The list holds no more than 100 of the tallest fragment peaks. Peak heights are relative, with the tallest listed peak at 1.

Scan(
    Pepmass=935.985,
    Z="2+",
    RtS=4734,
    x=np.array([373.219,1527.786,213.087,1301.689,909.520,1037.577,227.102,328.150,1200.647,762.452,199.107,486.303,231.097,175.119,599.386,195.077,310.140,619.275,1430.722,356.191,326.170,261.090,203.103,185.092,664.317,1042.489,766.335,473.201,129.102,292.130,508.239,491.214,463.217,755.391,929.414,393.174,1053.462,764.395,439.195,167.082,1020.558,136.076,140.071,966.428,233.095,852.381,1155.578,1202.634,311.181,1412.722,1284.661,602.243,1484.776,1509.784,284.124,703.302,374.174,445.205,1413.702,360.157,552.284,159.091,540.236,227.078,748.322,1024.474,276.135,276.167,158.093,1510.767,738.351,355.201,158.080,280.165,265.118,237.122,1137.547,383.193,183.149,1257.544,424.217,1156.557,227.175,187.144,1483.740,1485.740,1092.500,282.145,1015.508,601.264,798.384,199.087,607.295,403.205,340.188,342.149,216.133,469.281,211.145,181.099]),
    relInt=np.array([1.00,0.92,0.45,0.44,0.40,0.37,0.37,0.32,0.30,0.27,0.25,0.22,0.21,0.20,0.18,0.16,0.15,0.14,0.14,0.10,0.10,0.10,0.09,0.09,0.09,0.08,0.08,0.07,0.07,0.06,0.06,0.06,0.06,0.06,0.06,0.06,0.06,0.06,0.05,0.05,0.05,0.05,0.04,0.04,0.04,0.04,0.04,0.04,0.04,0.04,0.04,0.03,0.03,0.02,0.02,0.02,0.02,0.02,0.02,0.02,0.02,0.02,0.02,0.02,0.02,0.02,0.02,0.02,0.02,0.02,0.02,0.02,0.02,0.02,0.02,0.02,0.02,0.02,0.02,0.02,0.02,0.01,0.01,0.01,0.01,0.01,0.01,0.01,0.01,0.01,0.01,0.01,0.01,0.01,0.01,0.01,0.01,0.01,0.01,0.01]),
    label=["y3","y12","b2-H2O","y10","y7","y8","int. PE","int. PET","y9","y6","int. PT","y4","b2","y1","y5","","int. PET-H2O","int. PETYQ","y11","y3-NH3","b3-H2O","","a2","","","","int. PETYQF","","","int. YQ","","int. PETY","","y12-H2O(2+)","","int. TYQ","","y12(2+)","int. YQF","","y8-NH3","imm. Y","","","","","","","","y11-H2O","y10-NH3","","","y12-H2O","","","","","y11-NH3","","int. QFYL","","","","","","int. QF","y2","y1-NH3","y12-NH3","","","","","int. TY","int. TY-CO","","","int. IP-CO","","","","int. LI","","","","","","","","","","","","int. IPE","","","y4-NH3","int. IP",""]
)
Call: ETIPETYQFYLIPTR (99%)
PTMs: none
Chemical formula: C88H131N19O26
Theoretical neutral mass: 1869.9513 Da
Explained intensity: 80%
Cleavages seen: 13 of 14
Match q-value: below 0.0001
Protein match: Uncharacterized protein (DPMN_044579, A0A9D4HYY8)
Position in protein: 89-103
Taxon: Dreissena polymorpha
Residues whose order the peaks leave open: E1-T2

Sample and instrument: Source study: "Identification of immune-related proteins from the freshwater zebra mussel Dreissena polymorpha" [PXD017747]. The sample was taken from Dreissena polymorpha. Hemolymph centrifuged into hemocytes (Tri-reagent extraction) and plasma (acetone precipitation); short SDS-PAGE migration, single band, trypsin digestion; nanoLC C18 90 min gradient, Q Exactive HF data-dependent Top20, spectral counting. The peptides come from proteins digested with trypsin. The mass spectrometer used for acquisition was Q Exactive HF.